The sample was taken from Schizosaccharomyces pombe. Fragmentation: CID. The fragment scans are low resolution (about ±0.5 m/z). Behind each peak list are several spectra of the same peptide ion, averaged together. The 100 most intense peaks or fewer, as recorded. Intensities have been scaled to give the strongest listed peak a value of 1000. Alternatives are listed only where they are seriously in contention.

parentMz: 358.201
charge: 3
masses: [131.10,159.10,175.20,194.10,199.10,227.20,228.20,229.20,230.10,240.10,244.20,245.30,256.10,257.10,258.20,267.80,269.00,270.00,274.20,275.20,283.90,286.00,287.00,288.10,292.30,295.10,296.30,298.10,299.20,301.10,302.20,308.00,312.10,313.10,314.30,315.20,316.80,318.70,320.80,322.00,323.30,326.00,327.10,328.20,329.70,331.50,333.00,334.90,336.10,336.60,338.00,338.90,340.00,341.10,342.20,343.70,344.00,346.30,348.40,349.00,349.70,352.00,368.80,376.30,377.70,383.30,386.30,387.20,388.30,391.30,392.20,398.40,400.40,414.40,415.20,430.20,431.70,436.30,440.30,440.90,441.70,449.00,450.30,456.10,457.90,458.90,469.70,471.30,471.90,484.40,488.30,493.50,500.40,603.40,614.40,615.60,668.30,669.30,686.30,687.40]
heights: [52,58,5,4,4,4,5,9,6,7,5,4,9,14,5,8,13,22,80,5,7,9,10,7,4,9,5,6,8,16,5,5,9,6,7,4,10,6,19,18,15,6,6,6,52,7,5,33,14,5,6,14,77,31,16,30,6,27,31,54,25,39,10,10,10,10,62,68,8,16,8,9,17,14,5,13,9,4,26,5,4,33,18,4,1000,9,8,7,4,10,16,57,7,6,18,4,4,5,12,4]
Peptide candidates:
1. SAYHNLLVR (almost certain)
Modified residues: none
Elemental formula: C48H77N15O13
Backbone bonds with an ion: 4 of 8
Organism: Schizosaccharomyces pombe
Fragment matches:
131.10,a2
159.10,b2
274.20,y2
343.70,b6^2
387.20,y3
388.30,y3 iso1
457.90,y7^2
493.50,y8^2